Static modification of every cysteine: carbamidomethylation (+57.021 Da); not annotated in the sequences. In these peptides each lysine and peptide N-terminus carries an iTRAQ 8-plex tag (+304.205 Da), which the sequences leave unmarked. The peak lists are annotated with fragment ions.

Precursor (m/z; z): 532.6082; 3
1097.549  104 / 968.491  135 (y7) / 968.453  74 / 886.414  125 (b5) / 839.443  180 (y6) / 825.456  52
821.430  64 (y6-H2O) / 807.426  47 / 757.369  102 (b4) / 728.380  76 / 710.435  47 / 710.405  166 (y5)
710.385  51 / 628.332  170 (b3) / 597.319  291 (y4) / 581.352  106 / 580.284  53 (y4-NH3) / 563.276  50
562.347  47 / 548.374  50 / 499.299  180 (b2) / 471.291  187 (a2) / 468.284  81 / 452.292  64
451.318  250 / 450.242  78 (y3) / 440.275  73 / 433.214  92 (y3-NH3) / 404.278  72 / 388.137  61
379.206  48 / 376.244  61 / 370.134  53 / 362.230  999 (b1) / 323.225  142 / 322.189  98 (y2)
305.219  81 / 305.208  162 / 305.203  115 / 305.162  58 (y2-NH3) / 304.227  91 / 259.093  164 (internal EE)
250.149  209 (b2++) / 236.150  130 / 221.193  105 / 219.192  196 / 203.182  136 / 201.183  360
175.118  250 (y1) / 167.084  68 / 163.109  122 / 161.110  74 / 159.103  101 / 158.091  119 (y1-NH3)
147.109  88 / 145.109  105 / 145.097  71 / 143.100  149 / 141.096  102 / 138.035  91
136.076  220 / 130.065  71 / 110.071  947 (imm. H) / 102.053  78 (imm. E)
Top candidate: GHEEELFQFR 99%
Chemical formula: C65[13C]7H106N19[15N]O21 | Theoretical neutral mass: 1594.8047 Da | Intensity explained: 53% | Source protein: peptidylprolyl isomerase (Ahy_A04g019835, A0A445DGU8) | Protein positions: 310-319 | Taxon: Arachis hypogaea | Precursor neutral mass: 1594.803 Da

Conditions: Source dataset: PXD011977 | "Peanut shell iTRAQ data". The sample was prepared from Arachis hypogaea. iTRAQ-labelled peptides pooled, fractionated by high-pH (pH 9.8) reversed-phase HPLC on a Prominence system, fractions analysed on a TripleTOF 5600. Recorded for this sample: run type: fraction series; material: shell; extract: high-pH reversed-phase peptide fraction; itraq channels: mixed treatment conditions. The proteins had been digested by trypsin. Data acquired on TripleTOF 5600.